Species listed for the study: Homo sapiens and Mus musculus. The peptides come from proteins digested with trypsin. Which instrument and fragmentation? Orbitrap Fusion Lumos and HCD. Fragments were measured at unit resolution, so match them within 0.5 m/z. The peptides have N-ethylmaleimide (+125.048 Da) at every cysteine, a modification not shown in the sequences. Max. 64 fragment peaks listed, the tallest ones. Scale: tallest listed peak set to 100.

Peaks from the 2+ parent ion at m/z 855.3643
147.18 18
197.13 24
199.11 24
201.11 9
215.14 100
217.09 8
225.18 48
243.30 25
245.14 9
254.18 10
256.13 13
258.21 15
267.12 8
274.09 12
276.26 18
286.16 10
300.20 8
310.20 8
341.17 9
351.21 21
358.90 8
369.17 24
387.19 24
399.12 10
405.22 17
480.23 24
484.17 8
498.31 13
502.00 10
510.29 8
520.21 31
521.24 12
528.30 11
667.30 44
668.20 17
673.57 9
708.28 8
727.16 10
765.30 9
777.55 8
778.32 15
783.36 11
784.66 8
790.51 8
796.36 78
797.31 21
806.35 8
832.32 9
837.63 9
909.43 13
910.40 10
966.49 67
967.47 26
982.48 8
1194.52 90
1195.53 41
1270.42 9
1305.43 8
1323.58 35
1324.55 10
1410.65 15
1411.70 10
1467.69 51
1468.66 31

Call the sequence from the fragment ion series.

Converting the precursor at m/z 855.3643 (2+) to neutral mass gives 1708.714 Da.

From a start of water plus a proton (19.018), the y ions read from the C-terminal end:
y1 147.18: +128.16 = K/Q
y2 276.26: +129.08 = E
y3 405.22: +128.96 = E
y4 520.21: +114.99 = D
y5 667.30: +147.09 = F
y6 796.36: +129.06 = E
y7 909.43: +113.07 = L/I
y8 966.49: +57.06 = G
y9 1194.52: +228.03 = C(+125.05)
y10 1323.58: +129.06 = E
y11 1410.65: +87.07 = S
y12 1467.69: +57.04 = G
Step from the last y ion to MH+: 242.03 = a gap (could be E + L/I, or K/Q + N, in either order)

b-ion series, N-terminus onward, starting at 1.007 (a proton):
b2 243.30: +242.29 = a gap (could be E + L/I, or K/Q + N, in either order)
b3 300.20: +56.90 = G
b4 387.19: +86.99 = S

Putting the steps together: <242.29>GSECGLEFDEE(K/Q). This is not a full sequence. Mass does not tell L from I, so L stands for either.

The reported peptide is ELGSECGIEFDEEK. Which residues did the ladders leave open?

242.29 = EL (calculated 242.127)
Peptide mass: 1708.714 Da (calculated).

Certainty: 99%
Fragment assignments: 147.18 = y1 | 276.26 = y2 | 405.22 = y3 | 520.21 = y4 | 667.30 = y5 | 796.36 = y6 | 909.43 = y7 | 966.49 = y8 | 1194.52 = y9 | 1323.58 = y10 | 1410.65 = y11 | 1467.69 = y12 | 243.30 = b2 | 300.20 = b3 | 387.19 = b4 | 258.21 = y2-H2O | 778.32 = y6-H2O | 225.18 = b2-H2O | 369.17 = b4-H2O | 498.31 = b5-H2O | 783.36 = b7-H2O | 215.14 = a2 | 521.24 = y4 M+1 | 668.20 = y5 M+1 | 797.31 = y6 M+1 | 967.47 = y8 M+1 | 1195.53 = y9 M+1 | 1324.55 = y10 M+1 | 1411.70 = y11 M+1 | 1468.66 = y12 M+1